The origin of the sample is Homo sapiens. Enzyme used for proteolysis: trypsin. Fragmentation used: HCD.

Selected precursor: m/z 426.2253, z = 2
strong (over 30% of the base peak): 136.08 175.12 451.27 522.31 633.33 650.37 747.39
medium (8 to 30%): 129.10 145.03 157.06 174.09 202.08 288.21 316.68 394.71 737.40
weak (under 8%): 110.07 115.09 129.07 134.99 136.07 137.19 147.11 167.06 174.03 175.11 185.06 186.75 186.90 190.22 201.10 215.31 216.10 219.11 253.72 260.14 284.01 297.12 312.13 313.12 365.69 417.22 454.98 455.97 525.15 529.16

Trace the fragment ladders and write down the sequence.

A neutral mass of 850.436 Da follows from the precursor at m/z 426.2253 with charge 2+.

y ions in order from the C-terminus, measured from water plus a proton (19.018):
y1 175.12: +156.10 = R
y2 288.21: +113.09 = L/I
y3 451.27: +163.06 = Y
y4 522.31: +71.04 = A
y5 650.37: +128.06 = Q
y6 737.40: +87.03 = S
From the final y ion to the whole peptide (MH+): 114.04 = N

The matching sequence is NSQAYLR, which has a calculated mass of 850.430 Da. Telling L from I takes more than these masses.

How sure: firm, 99%
Identified fragments:
  175.12 y1+
  288.21 y2+
  451.27 y3+
  522.31 y4+
  650.37 y5+
  737.40 y6+
  202.08 b2+
  633.33 y5-NH3+
  185.06 b2-NH3+
  312.13 b3-H2O+
  313.12 b3-NH3+
  174.09 a2+
  417.22 precursor-H2O++
  216.10 int SQ
  136.08 imm Y